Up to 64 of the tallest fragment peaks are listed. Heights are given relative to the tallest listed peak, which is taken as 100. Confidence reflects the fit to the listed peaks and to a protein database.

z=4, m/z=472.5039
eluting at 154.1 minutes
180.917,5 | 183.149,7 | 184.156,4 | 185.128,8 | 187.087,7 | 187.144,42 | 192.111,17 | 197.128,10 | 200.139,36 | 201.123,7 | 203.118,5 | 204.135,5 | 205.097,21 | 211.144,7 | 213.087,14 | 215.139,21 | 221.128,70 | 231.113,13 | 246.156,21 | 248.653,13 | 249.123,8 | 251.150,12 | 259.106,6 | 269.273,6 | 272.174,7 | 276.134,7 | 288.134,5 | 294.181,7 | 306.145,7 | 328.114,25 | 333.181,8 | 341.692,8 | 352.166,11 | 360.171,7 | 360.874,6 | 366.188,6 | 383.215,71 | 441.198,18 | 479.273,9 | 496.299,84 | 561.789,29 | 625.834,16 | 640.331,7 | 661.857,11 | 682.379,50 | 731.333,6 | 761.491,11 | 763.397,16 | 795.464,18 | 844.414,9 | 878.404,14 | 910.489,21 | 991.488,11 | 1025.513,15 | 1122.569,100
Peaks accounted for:
| m/z | ion |
|---|---|
| 246.156 | y2 |
| 383.215 | y3 |
| 192.111 | y3(2+) |
| 496.299 | y4 |
| 248.653 | y4(2+) |
| 682.379 | y5 |
| 341.692 | y5(2+) |
| 795.464 | y6 |
| 910.489 | y7 |
| 1025.513 | y8 |
| 1122.569 | y9 |
| 561.789 | y9(2+) |
| 625.834 | y10(2+) |
| 763.397 | y13(2+) |
| 215.139 | b2 |
| 366.188 | y3-NH3 |
| 479.273 | y4-NH3 |
| 333.181 | y5-NH3(2+) |
| 197.128 | b2-H2O |
| 187.144 | a2 |
| 200.139 | internal AK |
| 205.097 | internal FG |
| 213.087 | internal PD |
| 221.128 | internal TF-CO |
| 231.113 | internal TF-H2O |
| 249.123 | internal TF |
| 251.150 | internal LH |
| 276.134 | internal GFA |
| 288.134 | internal TFG-H2O |
| 306.145 | internal TFG |
| 328.114 | internal PDD |
| 352.166 | internal FGF |
| 441.198 | internal PDDL |
Proposed peptide: LTFGFAKPDDLWLHAR (0.99)
PTMs: none; Calculated mass: 1885.9839 Da; Precursor error: +1.4 ppm; Bond coverage: 11 of 15; Protein: Fibronectin-binding protein, putative (CT0745, Q8KEE4); Organism: Chlorobaculum tepidum; Measured neutral mass: 1885.986 Da

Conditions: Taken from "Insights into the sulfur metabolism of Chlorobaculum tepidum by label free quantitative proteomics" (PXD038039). Origin (species): Chlorobaculum tepidum TLS. Protease used: trypsin. Fragmentation type: HCD.